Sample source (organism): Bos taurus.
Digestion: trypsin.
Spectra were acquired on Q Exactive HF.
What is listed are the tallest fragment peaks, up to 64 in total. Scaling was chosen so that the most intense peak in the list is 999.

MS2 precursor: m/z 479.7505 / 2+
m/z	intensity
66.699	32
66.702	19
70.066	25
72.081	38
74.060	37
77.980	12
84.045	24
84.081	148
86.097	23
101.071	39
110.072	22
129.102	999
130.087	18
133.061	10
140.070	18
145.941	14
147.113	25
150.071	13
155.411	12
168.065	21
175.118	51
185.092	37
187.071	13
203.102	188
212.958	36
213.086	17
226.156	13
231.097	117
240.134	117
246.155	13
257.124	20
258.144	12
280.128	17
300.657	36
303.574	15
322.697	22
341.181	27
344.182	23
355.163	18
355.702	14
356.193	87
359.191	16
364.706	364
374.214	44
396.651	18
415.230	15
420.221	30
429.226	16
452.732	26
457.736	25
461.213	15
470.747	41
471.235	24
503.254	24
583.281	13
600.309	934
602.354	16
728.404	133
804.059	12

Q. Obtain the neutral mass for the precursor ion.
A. Take the m/z, subtract 1.00728, multiply what remains by 2, and you get 957.486 Da.

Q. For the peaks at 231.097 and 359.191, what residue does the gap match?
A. The observed gap, 128.094, agrees with the residue mass of lysine (K), 128.095.

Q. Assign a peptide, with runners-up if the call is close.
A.
#1 TEKPEQAR (high)

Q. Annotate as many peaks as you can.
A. 70.07 is imm P | 74.06 is a1 | 84.05 is imm E-H2O | 84.08 is imm K-NH3 | 101.07 is imm Q | 175.12 is y1 | 203.10 is a2 | 213.09 is b2-H2O | 226.16 is internal KP | 231.10 is b2 | 240.13 is internal EK-H2O | 246.16 is y2 | 258.14 is internal EK | 300.66 is y5²⁺ | 341.18 is b3-H2O | 355.70 is y6-H2O²⁺ | 356.19 is y6-NH3²⁺ | 359.19 is b3 | 364.71 is y6²⁺ | 374.21 is y3 | 420.22 is y7-H2O²⁺ | 429.23 is y7²⁺ | 470.75 is parent-H2O²⁺ | 471.24 is parent-NH3²⁺ | 503.25 is y4 | 583.28 is y5-NH3 | 600.31 is y5 | 728.40 is y6